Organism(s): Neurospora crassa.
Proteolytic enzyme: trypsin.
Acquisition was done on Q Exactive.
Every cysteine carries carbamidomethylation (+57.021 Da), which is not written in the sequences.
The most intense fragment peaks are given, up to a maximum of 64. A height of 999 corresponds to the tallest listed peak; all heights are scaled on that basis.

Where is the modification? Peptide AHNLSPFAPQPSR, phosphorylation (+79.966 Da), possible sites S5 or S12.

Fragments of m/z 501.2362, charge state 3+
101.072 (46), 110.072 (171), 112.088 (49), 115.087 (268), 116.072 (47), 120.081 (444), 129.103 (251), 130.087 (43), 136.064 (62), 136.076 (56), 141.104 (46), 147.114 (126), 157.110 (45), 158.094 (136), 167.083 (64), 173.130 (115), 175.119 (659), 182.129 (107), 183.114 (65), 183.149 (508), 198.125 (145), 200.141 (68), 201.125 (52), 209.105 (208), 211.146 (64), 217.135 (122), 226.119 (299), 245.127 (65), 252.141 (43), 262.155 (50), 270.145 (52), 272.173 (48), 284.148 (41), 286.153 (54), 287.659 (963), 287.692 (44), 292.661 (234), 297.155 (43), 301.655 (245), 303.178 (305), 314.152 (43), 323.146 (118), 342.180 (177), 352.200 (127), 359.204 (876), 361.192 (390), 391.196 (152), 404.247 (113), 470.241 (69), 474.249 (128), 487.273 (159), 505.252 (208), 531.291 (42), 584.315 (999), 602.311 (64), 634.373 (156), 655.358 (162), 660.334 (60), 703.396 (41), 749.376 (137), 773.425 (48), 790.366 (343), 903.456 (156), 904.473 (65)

The modified residue is S5: AHNLS[+79.9663]PFAPQPSR. y5(2+) at 292.661, y3 at 359.204 and y5 at 584.315: consistent with S5, not with S12.

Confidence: confident
Annotated peaks: 175.119 is y1, 359.204 is y3, 584.315 is y5, 292.661 is y5(2+), 655.358 is y6, 209.105 is b2, 323.146 is b3, 157.110 is y1-H2O, 158.094 is y1-NH3, 245.127 is y2-NH3, 342.180 is y3-NH3, 470.241 is y4-NH3, 284.148 is y5-NH3(2+), 505.252 is b5-H3PO4, 602.311 is b6-H3PO4, 301.655 is b6-H3PO4(2+), 749.376 is b7-H3PO4, 198.125 is int. PQ-CO, 226.119 is int. PQ, 297.155 is int. APQ, 101.072 is Imm-Q, 110.072 is Imm-H, 112.088 is Imm-R-NH3, 120.081 is Imm-F